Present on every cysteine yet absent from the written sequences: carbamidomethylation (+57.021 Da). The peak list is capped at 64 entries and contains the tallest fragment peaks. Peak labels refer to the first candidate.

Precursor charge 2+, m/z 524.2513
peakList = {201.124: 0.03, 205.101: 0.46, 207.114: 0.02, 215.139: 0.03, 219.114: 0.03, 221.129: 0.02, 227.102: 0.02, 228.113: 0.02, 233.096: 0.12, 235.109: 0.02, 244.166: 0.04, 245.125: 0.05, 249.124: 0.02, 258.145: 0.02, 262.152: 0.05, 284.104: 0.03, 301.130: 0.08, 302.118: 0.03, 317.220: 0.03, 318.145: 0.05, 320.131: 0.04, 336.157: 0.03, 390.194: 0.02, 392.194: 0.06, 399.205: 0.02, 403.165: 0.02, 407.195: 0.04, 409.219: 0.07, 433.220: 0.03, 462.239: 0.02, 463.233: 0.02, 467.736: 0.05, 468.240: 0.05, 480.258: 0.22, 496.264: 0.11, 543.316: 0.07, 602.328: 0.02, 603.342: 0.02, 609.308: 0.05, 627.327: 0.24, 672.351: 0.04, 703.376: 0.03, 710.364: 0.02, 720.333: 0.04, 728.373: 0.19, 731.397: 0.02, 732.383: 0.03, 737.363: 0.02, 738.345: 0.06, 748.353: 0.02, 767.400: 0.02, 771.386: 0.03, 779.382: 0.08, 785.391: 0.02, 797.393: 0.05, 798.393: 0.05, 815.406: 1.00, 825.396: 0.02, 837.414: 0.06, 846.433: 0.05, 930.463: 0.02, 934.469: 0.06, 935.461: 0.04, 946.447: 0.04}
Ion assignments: [(262.152, "y2 +SR"), (409.219, "y3 +F"), (480.258, "y4 +A"), (627.327, "y5 +F"), (728.373, "y6 +T"), (815.406, "y7 +S"), (946.447, "y8 +M"), (233.096, "b2 +TM"), (320.131, "b3 +S"), (245.125, "y2-NH3"), (392.194, "y3-NH3"), (463.233, "y4-NH3"), (710.364, "y6-H2O"), (797.393, "y7-H2O"), (399.205, "y7-H2O++"), (302.118, "b3-H2O"), (403.165, "b4-H2O"), (205.101, "a2"), (207.114, "int(FS-CO)"), (219.114, "int(FA)"), (221.129, "int(TF-CO)"), (235.109, "int(FS)"), (249.124, "int(TF)"), (318.145, "int(STF-H2O)"), (336.157, "int(STF)"), (407.195, "int(STFA)"), (798.393, "y7-H2O 13C")]
Sequence: TMSTFAFSR, very high
Modified residues: none
Error: +2.4 ppm
Bond coverage: 7 of 8
Neutral mass: 1046.488 Da

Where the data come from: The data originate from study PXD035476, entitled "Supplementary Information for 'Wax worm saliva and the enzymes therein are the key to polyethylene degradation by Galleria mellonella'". Species of origin: Galleria mellonella. Saliva diluted in Tris-Cl/NaCl/DTT/glycerol buffer; tryptic peptides separated on Easy-nLC 1000 with PepMap C18 (15 cm), 60 min gradient; Q Exactive HF, data-dependent top-15 HCD, positive mode; Sequest/Proteome Discoverer search. Conditions of this sample: material: saliva; time: larva; medium: beeswax. Proteolysis: trypsin. The experiment used Q Exactive HF as its mass spectrometer.